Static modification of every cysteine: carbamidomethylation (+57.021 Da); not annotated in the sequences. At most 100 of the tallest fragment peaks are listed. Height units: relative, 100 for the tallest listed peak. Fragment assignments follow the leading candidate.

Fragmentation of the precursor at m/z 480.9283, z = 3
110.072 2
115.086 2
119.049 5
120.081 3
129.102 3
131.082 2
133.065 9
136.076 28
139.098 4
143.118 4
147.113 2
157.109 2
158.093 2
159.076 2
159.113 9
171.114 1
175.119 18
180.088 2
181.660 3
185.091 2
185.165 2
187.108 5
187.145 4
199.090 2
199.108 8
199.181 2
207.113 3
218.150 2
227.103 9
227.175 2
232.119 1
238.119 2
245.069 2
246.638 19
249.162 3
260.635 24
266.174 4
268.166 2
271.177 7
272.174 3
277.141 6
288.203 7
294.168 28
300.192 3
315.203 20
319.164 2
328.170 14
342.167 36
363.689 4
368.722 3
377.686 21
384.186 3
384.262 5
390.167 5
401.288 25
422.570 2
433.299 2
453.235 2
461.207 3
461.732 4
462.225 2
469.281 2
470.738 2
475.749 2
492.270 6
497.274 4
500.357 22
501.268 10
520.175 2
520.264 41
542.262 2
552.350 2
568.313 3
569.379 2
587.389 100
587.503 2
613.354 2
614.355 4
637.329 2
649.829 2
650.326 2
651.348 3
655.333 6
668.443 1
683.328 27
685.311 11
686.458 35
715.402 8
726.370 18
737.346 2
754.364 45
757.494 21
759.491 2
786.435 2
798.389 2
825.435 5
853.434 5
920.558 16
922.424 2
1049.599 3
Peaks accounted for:
ion	m/z
y(1) +K	147.113
y(2) +A	218.150
y(3) +P	315.203
y(5) +AD	501.268
y(6) +I	614.355
y(7) +T	715.402
y(8) +A	786.435
b(2) +AS	159.076
b(7)	542.262
b(8) +L	655.333
b(9) +A	726.370
y(1)-H2O	129.102
b(3)-H2O	238.119
b(8)-H2O	637.329
a(2)	131.082
Proposed sequence: ASPSAGALATIADPAK
Match probability: 0.90
PTMs: none
Formula: C62H105N17O22
Precursor mass error: +0.7 ppm
Intensity explained: 10%
Bond coverage: 9 of 15
Species: Mycobacterium tuberculosis
Neutral mass: 1439.763 Da
Order not fixed by the main ion series: A1-S2, P3-A7, A12-D13
Apparently also in the isolation window: RHPEYAVSVLLR [z=3] - y(1) 175.119, y(2) 288.203, b(2) 294.168, y(3) 401.288, y(4) 500.357, b(4) 520.264, y(5) 587.389, b(5) 683.328, y(6) 686.458, b(6) 754.364, y(7) 757.494, b(7) 853.434, y(8) 920.558, y(9) 1049.599

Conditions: Organism: Mycobacterium tuberculosis H37Rv. Protein digestion was performed with trypsin. Instrument: Orbitrap Eclipse.